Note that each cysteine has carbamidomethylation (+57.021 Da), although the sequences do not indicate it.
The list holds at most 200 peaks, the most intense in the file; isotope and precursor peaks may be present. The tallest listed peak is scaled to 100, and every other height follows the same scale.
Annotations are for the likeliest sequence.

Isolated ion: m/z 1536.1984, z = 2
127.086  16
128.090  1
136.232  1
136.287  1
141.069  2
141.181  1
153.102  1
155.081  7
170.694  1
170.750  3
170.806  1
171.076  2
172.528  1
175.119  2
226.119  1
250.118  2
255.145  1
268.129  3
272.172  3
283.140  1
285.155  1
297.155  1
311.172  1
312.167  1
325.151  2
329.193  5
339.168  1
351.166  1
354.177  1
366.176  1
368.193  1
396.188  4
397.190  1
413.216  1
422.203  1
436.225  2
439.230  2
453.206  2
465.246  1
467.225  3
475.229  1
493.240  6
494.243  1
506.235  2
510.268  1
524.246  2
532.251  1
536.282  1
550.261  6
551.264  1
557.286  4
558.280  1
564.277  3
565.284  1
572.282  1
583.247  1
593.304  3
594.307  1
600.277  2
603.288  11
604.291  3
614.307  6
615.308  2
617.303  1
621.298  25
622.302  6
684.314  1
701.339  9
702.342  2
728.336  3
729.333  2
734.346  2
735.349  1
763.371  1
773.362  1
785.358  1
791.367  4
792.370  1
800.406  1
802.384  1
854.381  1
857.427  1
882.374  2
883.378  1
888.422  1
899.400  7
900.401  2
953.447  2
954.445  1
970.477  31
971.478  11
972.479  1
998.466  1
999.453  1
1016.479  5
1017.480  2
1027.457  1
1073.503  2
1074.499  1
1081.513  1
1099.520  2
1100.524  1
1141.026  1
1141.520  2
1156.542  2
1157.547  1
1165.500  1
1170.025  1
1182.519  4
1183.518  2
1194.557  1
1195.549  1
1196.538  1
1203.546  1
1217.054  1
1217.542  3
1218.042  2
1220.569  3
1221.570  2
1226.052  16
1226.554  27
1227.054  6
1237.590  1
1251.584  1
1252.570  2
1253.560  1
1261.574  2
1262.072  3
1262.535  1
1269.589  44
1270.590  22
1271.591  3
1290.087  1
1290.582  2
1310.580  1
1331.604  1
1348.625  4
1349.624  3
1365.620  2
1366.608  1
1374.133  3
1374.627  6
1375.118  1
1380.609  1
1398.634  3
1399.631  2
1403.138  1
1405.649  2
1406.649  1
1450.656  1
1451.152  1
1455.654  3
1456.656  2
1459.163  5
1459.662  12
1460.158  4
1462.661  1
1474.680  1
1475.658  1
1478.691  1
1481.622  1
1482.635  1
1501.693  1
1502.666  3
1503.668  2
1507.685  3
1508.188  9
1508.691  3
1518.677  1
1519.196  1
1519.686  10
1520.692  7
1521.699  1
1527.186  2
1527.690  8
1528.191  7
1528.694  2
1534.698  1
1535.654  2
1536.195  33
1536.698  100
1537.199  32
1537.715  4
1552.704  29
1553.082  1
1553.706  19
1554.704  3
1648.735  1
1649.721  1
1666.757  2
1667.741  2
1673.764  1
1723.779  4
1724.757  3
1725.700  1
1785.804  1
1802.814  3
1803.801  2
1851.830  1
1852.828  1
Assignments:
175.119,y1
272.172,y2
329.193,y3
557.286,y5
614.307,y6
701.339,y7
800.406,y8
857.427,y9
970.477,y10
1099.520,y11
1156.542,y12
1269.589,y13
1398.634,y14
1455.654,y15
1552.704,y16
1666.757,y17
1723.779,y18
1851.830,y19
1141.026,y23^2
1226.052,y25^2
1261.574,y26^2
1290.087,y27^2
1374.133,y29^2
1459.163,y31^2
1507.685,y32^2
155.081,b2
268.129,b3
325.151,b4
422.203,b5
493.240,b6
550.261,b7
621.298,b8
734.346,b9
791.367,b10
888.422,b11
1016.479,b12
1073.503,b13
1220.569,b14
1348.625,b15
1405.649,b16
1519.686,b17
1673.764,b19
1802.814,b20
255.145,y2-NH3
312.167,y3-NH3
684.314,y7-NH3
953.447,y10-NH3
1081.513,y11-H2O
1251.584,y13-H2O
1252.570,y13-NH3
1380.609,y14-H2O
1648.735,y17-H2O
1649.721,y17-NH3
1217.054,y25-H2O^2
1217.542,y25-NH3^2
1365.620,y29-NH3^2
1450.656,y31-NH3^2
250.118,b3-H2O
475.229,b6-H2O
532.251,b7-H2O
603.288,b8-H2O
773.362,b10-H2O
998.466,b12-H2O
999.453,b12-NH3
1203.546,b14-NH3
1331.604,b15-NH3
1501.693,b17-H2O
1502.666,b17-NH3
127.086,a2
297.155,a4
465.246,a6
593.304,a8
763.371,a10
1527.186,parent-H2O^2
1527.690,parent-NH3^2
1536.195,parent^2
171.076,internal-P[Oxidation]G
226.119,internal-PQ
283.140,internal-GPQ
339.168,internal-P[Oxidation]GPA
396.188,internal-P[Oxidation]GPQ
453.206,internal-P[Oxidation]GPQG
467.225,internal-P[Oxidation]GPAGA
600.277,internal-P[Oxidation]GPQGF
128.090,a2+i
397.190,internal-P[Oxidation]GPQ+i
494.243,b6+i
551.264,b7+i
594.307,a8+i
604.291,b8-H2O+i
615.308,y6+i
622.302,b8+i
702.342,y7+i
735.349,b9+i
792.370,b10+i
954.445,y10-NH3+i
971.478,y10+i
972.479,y10+2i
1017.480,b12+i
1074.499,b13+i
1100.524,y11+i
1141.520,y23^2+i
1157.547,y12+i
1218.042,y25-NH3^2+i
1221.570,b14+i
1226.554,y25^2+i
1227.054,y25^2+2i
1262.072,y26^2+i
1270.590,y13+i
1271.591,y13+2i
1290.582,y27^2+i
1349.624,b15+i
1374.627,y29^2+i
1375.118,y29^2+2i
1399.631,y14+i
1406.649,b16+i
1451.152,y31-NH3^2+i
1456.656,y15+i
1459.662,y31^2+i
1460.158,y31^2+2i
1503.668,b17-NH3+i
1508.188,y32^2+i
1508.691,y32^2+2i
1520.692,b17+i
1521.699,b17+2i
1528.191,parent-NH3^2+i
1528.694,parent-NH3^2+2i
1536.698,parent^2+i
1537.199,parent^2+2i
1553.706,y16+i
1554.704,y16+2i
1852.828,y19+i
Sequence: GPP[Oxidation]GPAGAP[Oxidation]GPQGFQGNPGEP[Oxidation]GEP[Oxidation]GVSGPMGPR
P(correct): 0.75
Observed mass: 3070.382 Da

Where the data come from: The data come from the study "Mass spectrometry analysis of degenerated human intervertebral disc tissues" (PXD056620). The biological material was derived from Homo sapiens. The sample: material: intervertebral disc; clinical group: degenerative disc disease. Peptides were produced with trypsin as the protease. Instrument: Q Exactive HF (fragmentation by HCD).